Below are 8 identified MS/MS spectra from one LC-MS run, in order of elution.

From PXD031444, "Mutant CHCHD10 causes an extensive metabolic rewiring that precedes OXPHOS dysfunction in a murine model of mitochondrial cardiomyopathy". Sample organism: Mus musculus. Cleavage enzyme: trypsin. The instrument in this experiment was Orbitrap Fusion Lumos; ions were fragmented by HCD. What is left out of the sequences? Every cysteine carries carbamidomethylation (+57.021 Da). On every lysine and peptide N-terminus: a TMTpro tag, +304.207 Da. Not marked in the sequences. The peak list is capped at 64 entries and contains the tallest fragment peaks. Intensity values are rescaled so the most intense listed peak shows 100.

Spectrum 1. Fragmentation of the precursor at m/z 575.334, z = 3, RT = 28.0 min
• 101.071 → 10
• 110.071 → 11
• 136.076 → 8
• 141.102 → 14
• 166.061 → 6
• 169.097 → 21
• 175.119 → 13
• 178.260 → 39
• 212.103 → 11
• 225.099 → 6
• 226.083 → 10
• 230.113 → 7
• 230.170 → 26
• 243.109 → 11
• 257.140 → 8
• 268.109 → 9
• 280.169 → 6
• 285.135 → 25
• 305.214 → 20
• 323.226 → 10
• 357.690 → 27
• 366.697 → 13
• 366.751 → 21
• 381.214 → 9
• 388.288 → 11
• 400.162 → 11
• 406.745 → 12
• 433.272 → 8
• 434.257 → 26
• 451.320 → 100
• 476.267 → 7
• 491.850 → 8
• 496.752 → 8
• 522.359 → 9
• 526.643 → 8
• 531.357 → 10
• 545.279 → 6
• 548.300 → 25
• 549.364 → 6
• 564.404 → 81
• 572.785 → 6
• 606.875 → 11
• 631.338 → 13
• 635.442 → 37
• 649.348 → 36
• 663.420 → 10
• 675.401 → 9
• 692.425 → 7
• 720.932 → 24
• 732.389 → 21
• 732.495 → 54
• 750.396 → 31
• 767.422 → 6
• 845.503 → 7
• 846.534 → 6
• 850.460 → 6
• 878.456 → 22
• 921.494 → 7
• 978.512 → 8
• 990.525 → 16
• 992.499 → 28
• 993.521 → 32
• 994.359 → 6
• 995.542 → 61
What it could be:
- ENTTQNPALK [99%]
Peak identities:
imm(Q): 101.07
internal PA-CO: 141.10
internal PA: 169.10
internal NP: 212.10
internal TQ: 230.11
internal QN: 243.11
cleaved tag: 305.21
y4 2+: 366.75
b1: 434.26
y1: 451.32
b2: 548.30
y2: 564.40
b3-H2O: 631.34
y3: 635.44
b3: 649.35
b4-H2O: 732.39
y4: 732.50
b4: 750.40
y5: 846.53
a5: 850.46
b5: 878.46
b6: 992.50

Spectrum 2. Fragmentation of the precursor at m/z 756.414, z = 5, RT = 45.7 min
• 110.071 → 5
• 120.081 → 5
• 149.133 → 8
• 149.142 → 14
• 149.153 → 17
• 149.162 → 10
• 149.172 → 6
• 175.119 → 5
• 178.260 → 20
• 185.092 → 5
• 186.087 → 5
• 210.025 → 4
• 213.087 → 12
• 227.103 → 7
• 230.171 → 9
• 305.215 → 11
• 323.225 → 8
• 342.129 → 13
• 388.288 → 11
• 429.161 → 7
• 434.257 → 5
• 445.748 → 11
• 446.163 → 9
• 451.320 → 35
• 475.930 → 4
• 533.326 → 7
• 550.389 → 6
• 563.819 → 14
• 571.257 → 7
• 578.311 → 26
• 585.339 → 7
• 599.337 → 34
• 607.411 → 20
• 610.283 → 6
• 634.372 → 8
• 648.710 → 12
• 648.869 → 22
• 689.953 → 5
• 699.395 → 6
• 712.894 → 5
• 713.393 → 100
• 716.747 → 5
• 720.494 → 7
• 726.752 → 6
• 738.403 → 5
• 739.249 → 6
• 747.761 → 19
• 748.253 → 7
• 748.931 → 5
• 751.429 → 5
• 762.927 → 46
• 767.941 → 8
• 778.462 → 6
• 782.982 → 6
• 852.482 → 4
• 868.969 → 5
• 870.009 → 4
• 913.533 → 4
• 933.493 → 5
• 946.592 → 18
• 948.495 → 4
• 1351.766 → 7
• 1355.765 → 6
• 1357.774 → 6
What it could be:
- RTLHEGQAVEVPDESSSSADKPELGVK [99%]
Peak identities:
imm(H): 110.07
internal PD-CO: 185.09
internal GQ: 186.09
internal PD: 213.09
internal PE: 227.10
cleaved tag: 305.22
internal PDE: 342.13
internal PDES: 429.16
y1: 451.32
b10 3+: 475.93
y2: 550.39
b7 2+: 563.82
b8 2+: 599.34
y3: 607.41
b9 2+: 648.87
y7 2+: 689.95
b10 2+: 713.39
y4: 720.49
b11 2+: 762.93
y9 2+: 782.98
b13 2+: 868.97
y11 2+: 870.01
y12 2+: 913.53
b14 2+: 933.49
y6: 946.59

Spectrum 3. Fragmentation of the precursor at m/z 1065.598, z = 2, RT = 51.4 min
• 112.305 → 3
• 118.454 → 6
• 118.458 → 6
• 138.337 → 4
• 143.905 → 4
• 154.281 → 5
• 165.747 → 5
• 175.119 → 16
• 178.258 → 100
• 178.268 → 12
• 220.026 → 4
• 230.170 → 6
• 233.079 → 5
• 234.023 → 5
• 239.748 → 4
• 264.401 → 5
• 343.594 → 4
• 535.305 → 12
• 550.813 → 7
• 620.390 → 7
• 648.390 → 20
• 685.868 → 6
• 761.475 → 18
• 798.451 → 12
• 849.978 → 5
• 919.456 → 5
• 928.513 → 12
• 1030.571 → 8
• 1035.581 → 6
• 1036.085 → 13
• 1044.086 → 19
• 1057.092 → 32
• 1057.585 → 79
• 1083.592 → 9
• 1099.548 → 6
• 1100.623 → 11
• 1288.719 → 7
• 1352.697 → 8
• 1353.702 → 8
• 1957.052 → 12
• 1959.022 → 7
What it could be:
- TELLPGDRENLAIQTR [90%]
Peak identities:
y1: 175.12
b2: 535.31
y9 2+: 550.81
a3: 620.39
b3: 648.39
b4: 761.48
y14 2+: 798.45
b7: 1030.57
precursor-NH3 2+: 1057.09
precursor-NH3 2+ 13C: 1057.59
y9-NH3: 1083.59
y9: 1100.62
y12-NH3: 1352.70
y12-NH3 13C: 1353.70

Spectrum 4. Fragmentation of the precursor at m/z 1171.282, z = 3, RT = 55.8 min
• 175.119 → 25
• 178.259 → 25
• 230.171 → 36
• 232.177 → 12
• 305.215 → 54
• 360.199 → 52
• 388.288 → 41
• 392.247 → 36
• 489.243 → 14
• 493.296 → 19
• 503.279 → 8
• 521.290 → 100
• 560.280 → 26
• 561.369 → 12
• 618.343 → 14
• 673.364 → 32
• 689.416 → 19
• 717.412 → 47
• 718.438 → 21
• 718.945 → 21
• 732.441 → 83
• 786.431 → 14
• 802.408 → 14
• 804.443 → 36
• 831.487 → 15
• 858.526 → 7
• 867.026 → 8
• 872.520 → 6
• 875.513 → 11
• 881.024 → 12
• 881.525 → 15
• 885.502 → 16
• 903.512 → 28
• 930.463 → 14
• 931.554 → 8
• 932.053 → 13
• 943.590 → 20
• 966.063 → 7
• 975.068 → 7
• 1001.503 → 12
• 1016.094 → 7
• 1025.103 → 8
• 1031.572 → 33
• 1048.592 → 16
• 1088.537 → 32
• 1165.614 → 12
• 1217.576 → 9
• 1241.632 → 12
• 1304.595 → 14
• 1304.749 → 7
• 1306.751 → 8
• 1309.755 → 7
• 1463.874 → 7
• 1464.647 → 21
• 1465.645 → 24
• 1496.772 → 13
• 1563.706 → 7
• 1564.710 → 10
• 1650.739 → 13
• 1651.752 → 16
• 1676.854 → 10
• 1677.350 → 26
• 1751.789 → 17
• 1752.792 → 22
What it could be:
- SEPVSVQKPTVTSVCSESAQELAEGQR [99%]
Peak identities:
y1: 175.12
cleaved tag: 305.22
y3: 360.20
b1: 392.25
y4: 489.24
a2: 493.30
b2-H2O: 503.28
b2: 521.29
y5: 560.28
internal QK: 561.37
b3: 618.34
y6: 673.36
a4: 689.42
b4: 717.41
b8 2+: 732.44
b5-H2O: 786.43
y7: 802.41
b5: 804.44
b10 2+: 831.49
b11-NH3 2+: 872.52
a6: 875.51
b11 2+: 881.02
b11 2+ 13C: 881.53
b6-H2O: 885.50
b6: 903.51
y8: 930.46
b12 2+: 931.55
b12 2+ 13C: 932.05
internal PVSVQK: 943.59
b13-H2O 2+: 966.06
b13 2+: 975.07
y9: 1001.50
b14-NH3 2+: 1016.09
b7: 1031.57
y10: 1088.54
precursor-NH3 3+: 1165.61
y11: 1217.58
b8: 1463.87
y13: 1464.65
y13 13C: 1465.65
y14: 1563.71
y14 13C: 1564.71
y15: 1650.74
y15 13C: 1651.75
y16: 1751.79
y16 13C: 1752.79

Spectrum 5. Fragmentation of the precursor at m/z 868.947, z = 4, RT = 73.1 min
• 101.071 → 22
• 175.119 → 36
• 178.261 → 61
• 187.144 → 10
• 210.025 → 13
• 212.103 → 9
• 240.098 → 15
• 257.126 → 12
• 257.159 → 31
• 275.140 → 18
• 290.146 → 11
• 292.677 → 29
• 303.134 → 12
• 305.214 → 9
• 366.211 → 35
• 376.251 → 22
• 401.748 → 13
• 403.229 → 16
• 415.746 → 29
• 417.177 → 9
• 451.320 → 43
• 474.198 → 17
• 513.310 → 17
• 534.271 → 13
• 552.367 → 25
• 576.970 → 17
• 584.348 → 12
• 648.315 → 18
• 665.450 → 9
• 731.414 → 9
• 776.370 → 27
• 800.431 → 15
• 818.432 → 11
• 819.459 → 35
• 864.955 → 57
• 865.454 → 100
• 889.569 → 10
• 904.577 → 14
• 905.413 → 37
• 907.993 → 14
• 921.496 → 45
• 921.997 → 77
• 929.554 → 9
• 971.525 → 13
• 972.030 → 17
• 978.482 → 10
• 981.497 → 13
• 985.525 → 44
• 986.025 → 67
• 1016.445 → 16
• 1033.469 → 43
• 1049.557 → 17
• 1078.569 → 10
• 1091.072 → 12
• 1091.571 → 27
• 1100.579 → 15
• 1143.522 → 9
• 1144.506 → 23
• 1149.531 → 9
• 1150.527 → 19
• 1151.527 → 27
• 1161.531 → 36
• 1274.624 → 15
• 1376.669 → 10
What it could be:
- AHAFVVQQREEELQQTLQQEQNMLDR [99%]
Peak identities:
imm(Q): 101.07
y1: 175.12
internal QQ: 257.13
b2 2+: 257.16
y2: 290.15
b3 2+: 292.68
cleaved tag: 305.21
b4 2+: 366.21
b1: 376.25
y3: 403.23
b5 2+: 415.75
internal NMLD: 474.20
b2: 513.31
y4: 534.27
b12 3+: 576.97
b3: 584.35
y5: 648.32
b4: 731.41
y6: 776.37
b11 2+: 800.43
b12 2+: 864.96
b12 2+ 13C: 865.45
y7: 905.41
b13 2+: 921.50
b13 2+ 13C: 922.00
b6: 929.55
b14 2+: 985.53
b14 2+ 13C: 986.03
y8-NH3: 1016.45
y8: 1033.47
b15 2+: 1049.56
b16-H2O 2+: 1091.07
b16-NH3 2+: 1091.57
y9-H2O: 1143.52
y9-NH3: 1144.51
y9: 1161.53
y10: 1274.62

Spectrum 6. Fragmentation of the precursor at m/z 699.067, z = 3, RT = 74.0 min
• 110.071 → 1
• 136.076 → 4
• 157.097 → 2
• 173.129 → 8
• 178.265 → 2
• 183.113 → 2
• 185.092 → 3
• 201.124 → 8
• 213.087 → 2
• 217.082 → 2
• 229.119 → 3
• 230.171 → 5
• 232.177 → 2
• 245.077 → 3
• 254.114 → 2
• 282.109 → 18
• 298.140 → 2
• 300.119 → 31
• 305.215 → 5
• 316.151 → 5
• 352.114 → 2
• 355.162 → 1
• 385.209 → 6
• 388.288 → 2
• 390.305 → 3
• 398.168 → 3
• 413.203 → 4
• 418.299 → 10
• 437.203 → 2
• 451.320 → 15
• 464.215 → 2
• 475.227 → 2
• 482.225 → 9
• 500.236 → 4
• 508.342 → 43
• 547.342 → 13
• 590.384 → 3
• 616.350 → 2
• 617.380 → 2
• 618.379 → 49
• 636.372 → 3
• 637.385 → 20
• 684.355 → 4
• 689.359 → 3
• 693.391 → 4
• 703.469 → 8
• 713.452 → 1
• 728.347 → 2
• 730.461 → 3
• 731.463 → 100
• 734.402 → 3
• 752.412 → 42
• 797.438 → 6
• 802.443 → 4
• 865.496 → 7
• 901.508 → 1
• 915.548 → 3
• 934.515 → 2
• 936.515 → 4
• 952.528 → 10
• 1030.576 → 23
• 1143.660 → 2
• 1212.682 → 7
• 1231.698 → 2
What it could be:
- IEALPSDISIDEGK [99%]
Peak identities:
internal PS-CO: 157.10
internal IS-CO: 173.13
internal IS-H2O: 183.11
internal PS: 185.09
internal IS: 201.12
internal DE-CO: 217.08
internal DI: 229.12
internal DE: 245.08
internal PSD-H2O: 282.11
internal SDI-H2O: 298.14
internal PSD: 300.12
cleaved tag: 305.22
internal SDI: 316.15
a1: 390.31
internal LPSD: 413.20
b1: 418.30
y1: 451.32
internal PSDIS: 500.24
y2: 508.34
b2: 547.34
a3: 590.38
b3: 618.38
y3: 637.39
precursor-NH3 3+: 693.39
a4: 703.47
b4-H2O: 713.45
b4: 731.46
y4-H2O: 734.40
y4: 752.41
y5: 865.50
b6: 915.55
y6-H2O: 934.52
y6: 952.53
b7: 1030.58
b8: 1143.66
b9-H2O: 1212.68

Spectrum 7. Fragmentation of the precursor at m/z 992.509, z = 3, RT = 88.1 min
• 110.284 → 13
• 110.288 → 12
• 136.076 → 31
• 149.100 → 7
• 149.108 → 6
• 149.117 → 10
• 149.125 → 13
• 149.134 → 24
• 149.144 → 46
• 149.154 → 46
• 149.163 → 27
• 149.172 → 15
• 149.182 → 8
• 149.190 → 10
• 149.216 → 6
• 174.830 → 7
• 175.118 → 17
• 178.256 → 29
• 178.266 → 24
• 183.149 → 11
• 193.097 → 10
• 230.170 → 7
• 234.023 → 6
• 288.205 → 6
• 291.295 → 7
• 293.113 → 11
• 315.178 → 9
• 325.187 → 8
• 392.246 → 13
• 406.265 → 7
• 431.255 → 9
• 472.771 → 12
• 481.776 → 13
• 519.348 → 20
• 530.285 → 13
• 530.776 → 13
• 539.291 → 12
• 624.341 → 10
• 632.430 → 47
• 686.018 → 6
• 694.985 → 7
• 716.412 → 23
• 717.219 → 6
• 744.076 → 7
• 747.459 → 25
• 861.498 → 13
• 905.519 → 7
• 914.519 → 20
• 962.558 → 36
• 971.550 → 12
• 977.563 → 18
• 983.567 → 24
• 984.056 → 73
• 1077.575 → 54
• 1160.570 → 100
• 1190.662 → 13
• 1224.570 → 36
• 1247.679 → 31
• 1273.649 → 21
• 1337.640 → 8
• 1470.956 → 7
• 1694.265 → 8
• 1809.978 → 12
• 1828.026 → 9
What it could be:
- TIIDNTDLGYEVLPINTQYEGM[+15.9949]R [99%]
Peak identities:
imm(Y): 136.08
y1: 175.12
y3-CH4SO: 315.18
internal PIN: 325.19
b1: 406.27
b2: 519.35
b3: 632.43
b4: 747.46
b5: 861.50
b6: 962.56
b7: 1077.58
y10-CH4SO: 1160.57
b8: 1190.66
y10: 1224.57
b9: 1247.68
y11-CH4SO: 1273.65
y11: 1337.64

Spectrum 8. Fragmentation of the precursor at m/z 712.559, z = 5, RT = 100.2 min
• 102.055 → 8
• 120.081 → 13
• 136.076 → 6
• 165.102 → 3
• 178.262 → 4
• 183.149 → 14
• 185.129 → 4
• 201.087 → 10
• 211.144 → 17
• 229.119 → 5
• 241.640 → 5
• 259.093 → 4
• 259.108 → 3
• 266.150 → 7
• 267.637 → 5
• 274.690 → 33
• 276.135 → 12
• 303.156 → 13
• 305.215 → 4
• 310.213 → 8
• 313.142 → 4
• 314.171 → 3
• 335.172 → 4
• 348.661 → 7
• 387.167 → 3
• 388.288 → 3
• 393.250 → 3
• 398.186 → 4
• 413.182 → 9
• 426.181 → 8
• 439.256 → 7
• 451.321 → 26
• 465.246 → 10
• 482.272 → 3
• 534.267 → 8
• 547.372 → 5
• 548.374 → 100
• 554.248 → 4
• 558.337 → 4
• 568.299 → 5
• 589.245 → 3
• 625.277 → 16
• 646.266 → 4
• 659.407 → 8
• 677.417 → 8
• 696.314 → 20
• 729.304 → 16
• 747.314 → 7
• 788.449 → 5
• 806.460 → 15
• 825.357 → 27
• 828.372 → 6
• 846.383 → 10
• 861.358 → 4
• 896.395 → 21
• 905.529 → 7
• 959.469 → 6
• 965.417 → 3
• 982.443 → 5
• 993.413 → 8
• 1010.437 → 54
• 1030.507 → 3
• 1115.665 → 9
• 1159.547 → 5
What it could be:
- CCAEANPPACYGTVLAEFQPLVEEPK [90%]
Peak identities:
imm(E): 102.06
imm(F): 120.08
imm(Y): 136.08
internal PL-CO: 183.15
internal LA: 185.13
internal AE: 201.09
internal PL: 211.14
internal VE: 229.12
internal EE: 259.09
internal PPA: 266.15
y2 2+: 274.69
internal FQ: 276.14
cleaved tag: 305.22
internal PLV: 310.21
internal LAE: 314.17
internal PPAC: 426.18
internal PLVE: 439.26
y1: 451.32
b1: 465.25
y2: 548.37
y7 2+: 558.34
internal PLVEE: 568.30
internal PPACY: 589.25
b2: 625.28
internal PPACYG: 646.27
y3-H2O: 659.41
y3: 677.42
b3: 696.31
y4-H2O: 788.45
y4: 806.46
b4: 825.36
b5: 896.40
y5: 905.53
a6: 982.44
b6-NH3: 993.41
b6: 1010.44
y7: 1115.67